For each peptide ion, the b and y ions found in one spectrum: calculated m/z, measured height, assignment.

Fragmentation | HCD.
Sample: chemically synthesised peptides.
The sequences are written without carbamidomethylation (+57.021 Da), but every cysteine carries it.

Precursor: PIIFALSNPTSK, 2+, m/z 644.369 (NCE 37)
147.113	9	y1
211.144	100	b2
234.145	12	y2
324.228	20	b3
335.193	4	y3
432.245	66	y4
471.297	4	b4
542.334	4	b5
546.288	14	y5
633.320	20	y6
746.404	15	y7
817.441	20	y8
964.510	27	y9
1077.594	17	y10
1190.678	3	y11

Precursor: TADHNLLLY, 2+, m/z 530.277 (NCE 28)
173.092	1	b2
182.081	59	y1
270.114	1	b5²⁺
295.165	31	y2
326.656	5	b6²⁺
383.198	7	b7²⁺
408.249	1	y3
425.178	2	b4
439.740	2	b8²⁺
539.221	8	b5
652.305	46	b6
765.389	100	b7
878.473	41	b8
887.462	1	y7

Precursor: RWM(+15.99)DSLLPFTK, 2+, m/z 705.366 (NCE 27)
147.113	15	y1
248.160	41	y2
346.645	1	b5²⁺
395.229	3	y3
403.187	1	b6²⁺
459.729	6	b7²⁺
490.223	1	b3
492.282	97	y4
508.255	8	b8²⁺
581.789	2	b9²⁺
605.250	18	b4
605.366	6	y5
632.313	4	b10²⁺
692.282	3	b5
718.450	1	y6
805.366	13	b6
805.482	10	y7
918.450	100	b7
920.509	1	y8
1162.571	16	b9
1253.623	1	y10
1263.619	9	b10

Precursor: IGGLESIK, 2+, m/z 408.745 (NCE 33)
147.113	20	y1
171.113	15	b2
228.134	7	b3
260.197	9	y2
347.229	17	y3
476.271	7	y4
557.293	2	b6
589.356	3	y5
646.377	20	y6
703.398	100	y7